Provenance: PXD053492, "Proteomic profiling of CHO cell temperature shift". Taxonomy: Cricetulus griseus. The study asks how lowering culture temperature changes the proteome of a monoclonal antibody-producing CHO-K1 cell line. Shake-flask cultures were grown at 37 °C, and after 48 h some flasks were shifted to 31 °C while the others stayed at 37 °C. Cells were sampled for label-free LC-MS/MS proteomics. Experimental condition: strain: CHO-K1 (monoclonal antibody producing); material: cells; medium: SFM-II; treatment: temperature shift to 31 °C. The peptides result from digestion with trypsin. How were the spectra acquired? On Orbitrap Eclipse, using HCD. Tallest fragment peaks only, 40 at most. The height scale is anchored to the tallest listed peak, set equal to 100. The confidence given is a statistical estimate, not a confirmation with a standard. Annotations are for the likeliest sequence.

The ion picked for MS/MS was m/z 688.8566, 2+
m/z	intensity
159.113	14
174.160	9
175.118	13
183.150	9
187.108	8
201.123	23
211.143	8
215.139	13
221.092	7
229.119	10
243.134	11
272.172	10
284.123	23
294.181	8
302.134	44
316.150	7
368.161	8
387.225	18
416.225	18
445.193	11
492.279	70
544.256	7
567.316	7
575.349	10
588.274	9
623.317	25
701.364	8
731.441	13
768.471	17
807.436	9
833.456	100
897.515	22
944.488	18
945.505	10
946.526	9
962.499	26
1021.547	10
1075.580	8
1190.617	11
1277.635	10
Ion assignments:
| m/z | ion |
|---|---|
| 833.456 | y7 |
| 492.279 | y4 |
| 302.134 | b3 |
| 962.499 | y8 |
| 623.317 | y5 |
| 284.123 | b3-H2O |
| 201.123 | int. DI-CO |
| 944.488 | y8-H2O |
| 159.113 | a2 |
| 215.139 | int. IE-CO |
| 243.134 | int. IE |
| 445.193 | int. SDIE |
| 1190.617 | y10 |
| 1277.635 | y11 |
| 229.119 | int. DI |
| 183.150 | int. PI-CO |
| 1075.580 | y9 |
| 211.143 | int. PI |
| 187.108 | b2 |
| 544.256 | b5 |
| 316.150 | int. SDI |
Suggested sequence: VSDIEPIMPFTK
Confidence in the match: 99%
Other candidates: nothing close
Mods: none
Elemental formula: C63H101N13O19S
Theoretical neutral mass: 1375.7057 Da
Error: -5.1 ppm
Intensity explained: 68%
Cleavages seen: 7 of 11
Observed mass: 1375.699 Da